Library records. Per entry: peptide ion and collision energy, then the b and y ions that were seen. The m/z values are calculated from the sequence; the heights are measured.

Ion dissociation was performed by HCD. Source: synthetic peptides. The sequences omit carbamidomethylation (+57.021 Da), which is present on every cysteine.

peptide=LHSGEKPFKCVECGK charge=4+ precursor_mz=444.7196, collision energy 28
#1 mass=562.765;height=100 y9++
#2 mass=509.243;height=86 y13+++
#3 mass=554.929;height=82 y14+++
#4 mass=251.150;height=56 b2+
#5 mass=375.512;height=52 y9+++
#6 mass=752.307;height=24 y6+
#7 mass=440.704;height=22 y7++
#8 mass=524.246;height=21 b5+
#9 mass=493.208;height=20 y4+
#10 mass=592.276;height=20 y5+
#11 mass=364.165;height=18 y3+
#12 mass=514.239;height=16 y8++
#13 mass=880.402;height=11 y7+
#14 mass=204.134;height=8 y2+
#15 mass=480.232;height=7 y12+++
#16 mass=652.341;height=7 b6+
#17 mass=763.361;height=7 y13++
#18 mass=338.182;height=6 b3+
#19 mass=376.657;height=6 y6++
#20 mass=395.534;height=6 b10+++
#21 mass=719.844;height=6 y12++
#22 mass=147.113;height=5 y1+
#23 mass=626.812;height=4 y10++
#24 mass=512.782;height=3 b9++
#25 mass=691.334;height=3 y11++
#26 mass=1027.470;height=3 y8+
#27 mass=326.674;height=2 b6++
#28 mass=395.204;height=2 b4+
#29 mass=418.211;height=2 y10+++
#30 mass=428.557;height=2 b11+++
#31 mass=461.225;height=2 y11+++
#32 mass=543.922;height=2 b14+++
#33 mass=642.332;height=2 b11++
#34 mass=706.853;height=2 b12++
#35 mass=1124.523;height=2 y9+

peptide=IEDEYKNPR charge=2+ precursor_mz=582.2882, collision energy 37
#1 mass=921.442;height=100 y7+
#2 mass=677.373;height=64 y5+
#3 mass=1050.485;height=50 y8+
#4 mass=514.310;height=48 y4+
#5 mass=272.172;height=43 y2+
#6 mass=806.416;height=43 y6+
#7 mass=386.215;height=38 y3+
#8 mass=243.134;height=26 b2+
#9 mass=525.746;height=25 y8++
#10 mass=461.225;height=24 y7++
#11 mass=358.161;height=17 b3+
#12 mass=339.190;height=13 y5++
#13 mass=175.119;height=11 y1+
#14 mass=650.267;height=6 b5+
#15 mass=403.711;height=5 y6++
#16 mass=257.658;height=3 y4++
#17 mass=487.203;height=3 b4+

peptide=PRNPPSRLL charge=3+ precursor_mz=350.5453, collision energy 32
#1 mass=585.372;height=100 y5+
#2 mass=368.204;height=91 b3+
#3 mass=488.319;height=56 y4+
#4 mass=254.161;height=45 b2+
#5 mass=682.425;height=19 y6+
#6 mass=184.606;height=6 b3++
#7 mass=293.190;height=6 y5++
#8 mass=341.716;height=6 y6++
#9 mass=476.788;height=6 y8++
#10 mass=401.287;height=5 y3+
#11 mass=403.225;height=5 b7++
#12 mass=233.132;height=4 b4++
#13 mass=245.186;height=4 y2+
#14 mass=132.102;height=3 y1+
#15 mass=325.174;height=3 b6++
#16 mass=465.257;height=3 b4+

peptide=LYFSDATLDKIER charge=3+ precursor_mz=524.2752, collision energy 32
#1 mass=647.836;height=100 y11++
#2 mass=574.301;height=53 y10++
#3 mass=874.499;height=28 y7+
#4 mass=660.367;height=25 y5+
#5 mass=773.452;height=23 y6+
#6 mass=729.367;height=21 y12++
#7 mass=473.272;height=20 y8++
#8 mass=277.155;height=19 b2+
#9 mass=1147.595;height=19 y10+
#10 mass=530.785;height=18 y9++
#11 mass=545.341;height=18 y4+
#12 mass=1060.563;height=18 y9+
#13 mass=945.536;height=15 y8+
#14 mass=175.119;height=10 y1+
#15 mass=437.753;height=8 y7++
#16 mass=417.246;height=7 y3+
#17 mass=304.162;height=5 y2+
#18 mass=387.229;height=2 y6++

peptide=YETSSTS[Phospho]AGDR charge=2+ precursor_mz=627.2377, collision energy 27
#1 mass=961.362;height=100 y9+
#2 mass=293.113;height=99 b2+
#3 mass=860.315;height=38 y8+
#4 mass=481.193;height=27 b4+
#5 mass=773.283;height=22 y7+
#6 mass=394.161;height=21 b3+
#7 mass=585.203;height=9 y5+
#8 mass=686.250;height=9 y6+
#9 mass=418.204;height=8 y4+
#10 mass=347.167;height=7 y3+
#11 mass=175.119;height=6 y1+
#12 mass=1090.405;height=6 y10+
#13 mass=568.225;height=4 b5+
#14 mass=387.145;height=3 y7++
#15 mass=545.706;height=3 y10++

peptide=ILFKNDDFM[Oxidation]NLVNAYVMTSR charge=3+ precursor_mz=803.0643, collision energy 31
#1 mass=941.451;height=100 y8+
#2 mass=1040.519;height=60 y9+
#3 mass=756.371;height=46 y6+
#4 mass=227.175;height=34 b2+
#5 mass=827.408;height=33 y7+
#6 mass=593.308;height=24 y5+
#7 mass=494.239;height=21 y4+
#8 mass=627.795;height=21 b10++
#9 mass=570.773;height=18 b9++
#10 mass=684.337;height=18 b11++
#11 mass=993.504;height=16 b8+
#12 mass=175.119;height=14 y1+
#13 mass=1254.582;height=12 b10+
#14 mass=363.199;height=10 y3+
#15 mass=826.411;height=8 b14++
#16 mass=846.436;height=8 b7+
#17 mass=1140.539;height=6 b9+
#18 mass=1267.646;height=6 y11+
#19 mass=262.151;height=3 y2+
#20 mass=374.244;height=3 b3+
#21 mass=497.256;height=2 b8++
#22 mass=616.382;height=2 b5+
#23 mass=953.427;height=2 y16++

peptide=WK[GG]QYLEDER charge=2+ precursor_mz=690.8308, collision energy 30
#1 mass=952.437;height=100 y7+
#2 mass=304.162;height=50 y2+
#3 mass=824.378;height=48 y6+
#4 mass=661.315;height=18 y5+
#5 mass=1194.575;height=16 y8+
#6 mass=429.224;height=15 b2+
#7 mass=597.791;height=15 y8++
#8 mass=548.231;height=14 y4+
#9 mass=557.283;height=12 b3+
#10 mass=175.119;height=11 y1+
#11 mass=419.188;height=9 y3+
#12 mass=1206.543;height=6 b8+
#13 mass=1077.500;height=4 b7+

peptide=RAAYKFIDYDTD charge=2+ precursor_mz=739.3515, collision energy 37
#1 mass=590.341;height=100 b5+
#2 mass=965.520;height=90 b8+
#3 mass=737.409;height=66 b6+
#4 mass=235.092;height=64 y2+
#5 mass=462.246;height=46 b4+
#6 mass=369.208;height=39 b6++
#7 mass=483.264;height=35 b8++
#8 mass=850.493;height=32 b7+
#9 mass=425.750;height=26 b7++
#10 mass=1243.611;height=23 b10+
#11 mass=622.309;height=22 b10++
#12 mass=134.045;height=13 y1+
#13 mass=564.795;height=10 b9++
#14 mass=299.183;height=9 b3+